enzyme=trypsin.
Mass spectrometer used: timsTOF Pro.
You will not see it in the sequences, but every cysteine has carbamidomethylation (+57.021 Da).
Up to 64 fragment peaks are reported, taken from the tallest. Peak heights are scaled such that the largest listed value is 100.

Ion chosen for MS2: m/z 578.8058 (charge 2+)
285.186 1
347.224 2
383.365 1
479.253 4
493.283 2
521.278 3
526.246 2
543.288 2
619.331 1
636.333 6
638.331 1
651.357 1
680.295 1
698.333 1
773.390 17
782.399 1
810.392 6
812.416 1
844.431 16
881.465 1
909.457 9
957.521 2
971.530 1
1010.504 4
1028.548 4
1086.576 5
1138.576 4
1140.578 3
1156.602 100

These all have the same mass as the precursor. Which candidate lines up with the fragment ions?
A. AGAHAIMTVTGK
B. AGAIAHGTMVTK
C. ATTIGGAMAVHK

B

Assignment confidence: 99%
Peak assignments:
- 347.22: y3
- 479.25: y9++
- 493.28: a6
- 521.28: b6
- 543.29: y11++
- 636.33: y6
- 773.39: y7
- 810.39: b9
- 844.43: y8
- 881.47: a10
- 909.46: b10
- 957.52: y9
- 1010.50: b11
- 1028.55: y10
- 1156.60: parent